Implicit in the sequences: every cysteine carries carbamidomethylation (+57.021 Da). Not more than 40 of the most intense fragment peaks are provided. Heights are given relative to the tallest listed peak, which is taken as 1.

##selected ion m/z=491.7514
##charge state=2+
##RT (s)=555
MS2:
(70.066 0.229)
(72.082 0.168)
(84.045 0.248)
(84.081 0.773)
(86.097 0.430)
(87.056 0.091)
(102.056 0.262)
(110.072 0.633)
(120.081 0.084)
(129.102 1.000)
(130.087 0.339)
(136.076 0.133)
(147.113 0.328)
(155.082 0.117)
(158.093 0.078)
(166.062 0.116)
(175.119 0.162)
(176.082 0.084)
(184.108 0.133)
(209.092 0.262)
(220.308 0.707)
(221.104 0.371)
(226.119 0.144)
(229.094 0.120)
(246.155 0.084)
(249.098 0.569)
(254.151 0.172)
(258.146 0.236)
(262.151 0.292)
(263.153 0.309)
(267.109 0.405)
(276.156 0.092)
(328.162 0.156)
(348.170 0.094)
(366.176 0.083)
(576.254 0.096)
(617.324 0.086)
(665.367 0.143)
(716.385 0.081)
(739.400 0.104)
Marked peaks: 147.113 = y1 +K, 276.156 = y2 +E, 617.324 = y5 +NNI, 716.385 = y6 +V, 267.109 = b2 +EH, 366.176 = b3 +V, 129.102 = y1-H2O, 130.087 = y1-NH3, 258.146 = y2-H2O, 249.098 = b2-H2O, 348.170 = b3-H2O, 576.254 = b5-H2O, 102.056 = a1, 328.162 = int VNN, 72.082 = immonium V, 84.045 = immonium E-H2O, 84.081 = immonium K-NH3, 86.097 = immonium L/I, 87.056 = immonium N, 110.072 = immonium H
Leading candidate: EHVNNIEK (probable, 95%)
Modifications: none
Monoisotopic mass: 981.4880 Da
Precursor error: +0.3 ppm
Intensity explained: 62%
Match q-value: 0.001
Species: Plasmodium falciparum

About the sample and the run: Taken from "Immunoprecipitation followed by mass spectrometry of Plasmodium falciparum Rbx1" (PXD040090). The material is from Plasmodium falciparum 3D7. Sample conditions: genotype: episomal PfRbx1-myc expression; treatment: Myc-Trap immunoprecipitation; extract: anti-Myc immunoprecipitate eluate. Proteolytic enzyme: trypsin. MS2 spectra: HCD, acquired on Q Exactive HF.